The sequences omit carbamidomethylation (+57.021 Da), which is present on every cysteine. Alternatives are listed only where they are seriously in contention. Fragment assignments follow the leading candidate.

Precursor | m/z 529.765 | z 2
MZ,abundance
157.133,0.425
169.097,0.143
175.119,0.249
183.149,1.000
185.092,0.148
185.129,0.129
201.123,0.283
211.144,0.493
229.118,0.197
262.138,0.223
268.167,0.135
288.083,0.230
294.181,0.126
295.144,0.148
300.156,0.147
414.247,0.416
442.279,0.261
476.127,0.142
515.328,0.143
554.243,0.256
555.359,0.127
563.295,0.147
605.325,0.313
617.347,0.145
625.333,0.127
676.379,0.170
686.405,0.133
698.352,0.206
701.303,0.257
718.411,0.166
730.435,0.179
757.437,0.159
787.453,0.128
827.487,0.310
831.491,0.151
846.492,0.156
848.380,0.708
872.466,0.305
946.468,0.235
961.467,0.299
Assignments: 183.149 = a2, 211.144 = b2, 262.138 = y2, 554.243 = y4, 701.303 = y5, 848.380 = y6, 961.467 = y7
Proposed peptide: PLFFYEDK, 0.99
PTMs: none; Monoisotopic mass: 1057.5120 Da; Share of listed intensity explained: 33%; Bond coverage: 5 of 7; From protein: Imidazoleglycerol-phosphate dehydratase (hisB, O66455); Taxon: Aquifex aeolicus; Order taken from the database: Y5-E6, D7-K8

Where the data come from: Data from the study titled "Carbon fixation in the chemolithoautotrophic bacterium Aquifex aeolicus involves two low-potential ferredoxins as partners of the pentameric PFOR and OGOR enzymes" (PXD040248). The sample under study is from Aquifex aeolicus. Proteins were proteolysed with trypsin. Measured on Q Exactive (HCD).